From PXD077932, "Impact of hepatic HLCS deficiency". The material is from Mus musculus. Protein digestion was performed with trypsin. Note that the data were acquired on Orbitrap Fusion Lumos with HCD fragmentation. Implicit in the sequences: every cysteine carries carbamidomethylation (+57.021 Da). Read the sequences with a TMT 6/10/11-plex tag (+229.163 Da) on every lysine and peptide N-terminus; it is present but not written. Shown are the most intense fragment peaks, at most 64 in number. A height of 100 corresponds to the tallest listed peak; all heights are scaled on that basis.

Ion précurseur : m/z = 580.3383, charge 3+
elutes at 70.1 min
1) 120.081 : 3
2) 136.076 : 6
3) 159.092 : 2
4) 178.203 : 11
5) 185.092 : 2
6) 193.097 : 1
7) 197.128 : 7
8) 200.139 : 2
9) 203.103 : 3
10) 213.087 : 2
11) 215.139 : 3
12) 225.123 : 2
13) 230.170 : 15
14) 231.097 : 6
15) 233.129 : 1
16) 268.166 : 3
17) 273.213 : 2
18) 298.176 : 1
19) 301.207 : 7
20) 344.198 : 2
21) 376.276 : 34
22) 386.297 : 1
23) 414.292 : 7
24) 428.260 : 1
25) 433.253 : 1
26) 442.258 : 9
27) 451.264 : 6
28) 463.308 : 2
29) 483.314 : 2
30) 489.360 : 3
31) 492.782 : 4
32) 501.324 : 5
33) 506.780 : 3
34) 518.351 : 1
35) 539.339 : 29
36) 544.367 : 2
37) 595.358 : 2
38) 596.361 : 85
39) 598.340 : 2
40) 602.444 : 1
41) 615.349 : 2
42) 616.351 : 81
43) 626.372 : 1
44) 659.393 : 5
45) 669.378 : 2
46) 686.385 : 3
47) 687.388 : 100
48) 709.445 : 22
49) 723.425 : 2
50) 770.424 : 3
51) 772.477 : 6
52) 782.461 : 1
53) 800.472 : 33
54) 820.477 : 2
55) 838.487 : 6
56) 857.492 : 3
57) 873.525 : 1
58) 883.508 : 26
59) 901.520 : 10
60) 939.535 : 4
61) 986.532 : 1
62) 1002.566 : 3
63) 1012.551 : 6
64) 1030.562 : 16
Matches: {"ALSDALTELGYK": "99%"}
PTMs: only the fixed ones
Molecular formula: C73[13C]8H133N15[15N]2O24
Precursor error: +0.7 ppm
Cleavages seen: 11 of 11
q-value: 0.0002
Taxon: Mus musculus
Ion assignments:
- y1, 376.276
- y2, 539.339
- y3, 596.361
- y4, 709.445
- y5, 838.487
- y6, 939.535
- b1, 301.207
- b2, 414.292
- b3, 501.324
- b4, 616.351
- b5, 687.388
- b6, 800.472
- b7, 901.520
- b8, 1030.562
- y5-H2O, 820.477
- b3-H2O, 483.314
- b4-H2O, 598.340
- b5-H2O, 669.378
- b6-H2O, 782.461
- b7-H2O, 883.508
- b8-H2O, 1012.551
- a1, 273.213
- a2, 386.297
- a5, 659.393
- a6, 772.477
- a7, 873.525
- a8, 1002.566
- internal LT-H2O, 197.128
- internal TE-CO, 203.103
- internal TE-H2O, 213.087
- internal LT, 215.139
- internal TE, 231.097
- Imm-Y, 136.076
- intact tag, 230.170